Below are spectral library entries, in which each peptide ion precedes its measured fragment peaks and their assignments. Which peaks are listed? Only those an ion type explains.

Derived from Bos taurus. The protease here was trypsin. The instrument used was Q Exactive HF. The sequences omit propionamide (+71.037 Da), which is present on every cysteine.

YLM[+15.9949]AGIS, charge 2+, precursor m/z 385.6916
86.097:18 <imm. L/I>
136.076:100 <imm. Y>
219.079:3 <internal M[+15.9949]A>
249.159:43 <a2>
258.145:6 <y3-H2O>
276.158:4 <y3>
277.154:3 <b2>
347.192:8 <y4>
424.190:3 <b3>
430.229:19 <y5-CH4SO>
494.226:22 <y5>
543.313:14 <y6-CH4SO>
607.315:16 <y6>
Certainty: high

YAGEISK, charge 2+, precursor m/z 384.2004
60.045:2 <imm. S>
84.081:8 <imm. K-NH3>
86.097:5 <imm. L/I>
129.102:12 <y1-H2O>
130.086:4 <y1-NH3>
136.076:100 <imm. Y>
147.113:10 <y1>
216.135:6 <y2-H2O>
234.145:21 <y2>
258.108:3 <internal AGE>
292.129:10 <b3>
293.662:2 <y6-H2O++>
347.228:6 <y3>
371.192:2 <internal AGEI>
375.687:2 <p-NH3++>
421.173:4 <b4>
458.262:7 <y4-H2O>
476.270:17 <y4>
587.302:17 <y6-NH3>
604.329:9 <y6>
Certainty: very high